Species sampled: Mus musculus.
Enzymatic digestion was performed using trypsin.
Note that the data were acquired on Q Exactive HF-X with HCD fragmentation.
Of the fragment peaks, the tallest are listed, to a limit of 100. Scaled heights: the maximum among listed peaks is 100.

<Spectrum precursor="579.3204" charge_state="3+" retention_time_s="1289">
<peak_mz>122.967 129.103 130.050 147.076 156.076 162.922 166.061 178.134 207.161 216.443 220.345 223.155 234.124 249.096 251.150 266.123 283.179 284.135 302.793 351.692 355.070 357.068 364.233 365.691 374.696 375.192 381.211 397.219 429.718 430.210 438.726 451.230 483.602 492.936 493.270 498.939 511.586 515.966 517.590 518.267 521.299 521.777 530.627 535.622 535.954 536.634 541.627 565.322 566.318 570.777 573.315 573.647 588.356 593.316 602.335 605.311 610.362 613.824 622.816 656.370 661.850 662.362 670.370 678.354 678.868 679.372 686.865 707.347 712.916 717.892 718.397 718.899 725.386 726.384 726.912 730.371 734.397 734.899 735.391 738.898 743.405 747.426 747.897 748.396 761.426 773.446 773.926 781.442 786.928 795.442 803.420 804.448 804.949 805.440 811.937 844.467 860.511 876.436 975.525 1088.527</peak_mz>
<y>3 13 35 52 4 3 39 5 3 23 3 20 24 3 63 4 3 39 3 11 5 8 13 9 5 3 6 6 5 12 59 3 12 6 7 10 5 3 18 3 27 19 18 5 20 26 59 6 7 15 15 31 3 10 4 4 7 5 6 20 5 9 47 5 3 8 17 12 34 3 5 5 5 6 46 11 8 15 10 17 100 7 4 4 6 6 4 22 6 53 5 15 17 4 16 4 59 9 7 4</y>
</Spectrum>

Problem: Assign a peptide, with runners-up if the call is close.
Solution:
1. IHIKRPDDRAHLHQ, high, 99%

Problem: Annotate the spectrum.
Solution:
y(1)-NH3+: 130.050
y(1)+: 147.076
a(2)+: 223.155
b(2)+: 251.150
y(2)-H2O+: 266.123
y(2)+: 284.135
b(3)+: 364.233
y(6)++: 381.211
y(3)+: 397.219
y(7)-H2O++: 429.718
y(7)-NH3++: 430.210
y(7)++: 438.726
y(13)+++: 541.627
b(9)++: 566.318
prec-H2O+++: 573.315
prec-NH3+++: 573.647
y(5)+: 605.311
y(10)++: 622.816
b(11)-NH3++: 661.850
b(11)++: 670.370
y(11)-NH3++: 678.354
y(11)++: 686.865
b(12)-NH3++: 718.397
b(12)-NH3++ 13C: 718.899
b(12)++: 726.912
y(12)-H2O++: 734.397
y(12)-NH3++: 734.899
y(12)++: 743.405
b(13)-NH3++: 786.928
b(13)++: 795.442
y(13)-NH3++: 803.420
y(13)++: 811.937
b(7)+: 860.511
y(7)+: 876.436
y(9)+: 1088.527